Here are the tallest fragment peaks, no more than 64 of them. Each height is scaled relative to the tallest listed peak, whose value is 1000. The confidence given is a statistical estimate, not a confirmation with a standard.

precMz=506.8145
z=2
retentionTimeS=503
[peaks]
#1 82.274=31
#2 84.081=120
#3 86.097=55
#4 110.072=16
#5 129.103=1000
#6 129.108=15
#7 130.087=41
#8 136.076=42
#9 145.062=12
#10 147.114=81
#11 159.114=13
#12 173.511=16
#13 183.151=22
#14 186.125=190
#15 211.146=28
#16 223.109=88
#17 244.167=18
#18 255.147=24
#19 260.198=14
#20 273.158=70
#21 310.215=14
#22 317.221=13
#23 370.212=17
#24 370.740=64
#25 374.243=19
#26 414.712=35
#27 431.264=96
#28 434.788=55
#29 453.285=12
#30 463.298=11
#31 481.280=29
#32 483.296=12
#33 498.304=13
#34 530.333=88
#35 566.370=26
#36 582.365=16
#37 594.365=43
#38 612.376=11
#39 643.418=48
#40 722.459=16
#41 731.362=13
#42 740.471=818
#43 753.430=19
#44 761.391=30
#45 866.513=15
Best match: SGKPLVGGGIK
Probability correct: 99%
PTMs: none
Formula: C45H81N13O13
Mass error: +6.7 ppm
Explained intensity: 88%
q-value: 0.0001
Protein match: Translation machinery-associated protein 7 (TMA7, Q3E764)
Protein positions: 49-59
Residues the ladder does not order: none
Fragment matches: [(147.114, "y1"), (260.198, "y2"), (317.221, "y3"), (374.243, "y4"), (431.264, "y5"), (530.333, "y6"), (643.418, "y7"), (740.471, "y8"), (370.740, "y8^2"), (434.788, "y9^2"), (463.298, "y10^2"), (145.062, "b2"), (273.158, "b3"), (370.212, "b4"), (483.296, "b5"), (582.365, "b6"), (753.430, "b9"), (866.513, "b10"), (129.103, "y1-H2O"), (130.087, "y1-NH3"), (255.147, "b3-H2O"), (498.304, "parent-NH3^2"), (183.151, "int(PL-CO)"), (186.125, "int(GK)"), (211.146, "int(PL)"), (310.215, "int(PLV)"), (481.280, "int(PLVGGG)"), (84.081, "imm K-NH3"), (86.097, "imm L/I")]

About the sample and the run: The biological material was derived from Saccharomyces cerevisiae. Conditions of this sample: method: nano C18 LC, Orbitrap Fusion DDA, label-free. Protease: trypsin. Peptides were fragmented with HCD.